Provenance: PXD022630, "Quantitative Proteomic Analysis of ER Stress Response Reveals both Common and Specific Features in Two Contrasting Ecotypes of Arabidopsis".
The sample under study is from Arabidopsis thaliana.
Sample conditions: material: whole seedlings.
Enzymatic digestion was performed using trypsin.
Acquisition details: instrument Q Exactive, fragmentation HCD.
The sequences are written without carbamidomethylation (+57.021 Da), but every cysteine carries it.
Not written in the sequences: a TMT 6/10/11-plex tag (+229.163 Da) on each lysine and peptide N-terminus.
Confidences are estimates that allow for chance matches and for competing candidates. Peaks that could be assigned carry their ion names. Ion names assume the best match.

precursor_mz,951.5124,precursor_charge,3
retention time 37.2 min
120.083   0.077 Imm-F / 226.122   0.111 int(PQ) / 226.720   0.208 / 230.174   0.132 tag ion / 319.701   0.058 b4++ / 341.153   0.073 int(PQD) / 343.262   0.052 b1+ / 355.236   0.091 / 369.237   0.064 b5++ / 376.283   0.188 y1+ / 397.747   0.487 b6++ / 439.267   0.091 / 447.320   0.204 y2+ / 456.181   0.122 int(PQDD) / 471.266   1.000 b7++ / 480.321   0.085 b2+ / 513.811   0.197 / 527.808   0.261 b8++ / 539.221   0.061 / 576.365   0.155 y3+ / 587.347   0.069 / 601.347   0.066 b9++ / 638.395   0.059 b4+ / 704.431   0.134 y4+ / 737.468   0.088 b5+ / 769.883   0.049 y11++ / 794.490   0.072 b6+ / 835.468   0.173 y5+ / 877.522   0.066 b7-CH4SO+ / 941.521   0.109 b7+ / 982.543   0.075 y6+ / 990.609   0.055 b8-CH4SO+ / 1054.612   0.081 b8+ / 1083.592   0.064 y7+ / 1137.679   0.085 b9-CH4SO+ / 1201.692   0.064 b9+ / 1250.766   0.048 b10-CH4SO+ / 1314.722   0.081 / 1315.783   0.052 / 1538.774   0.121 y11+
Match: LHTGVGM[Oxidation]IFLPQDDTFMQEAK (prob. 99%)
Chemical formula: C122[13C]8H204N28[15N]2O37S2
Calculated mass: 2851.4654 Da
Precursor error: +17.5 ppm
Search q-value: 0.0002
Precursor neutral mass: 2851.515 Da
Order not shown by the fragments: T3-G4, P11-D14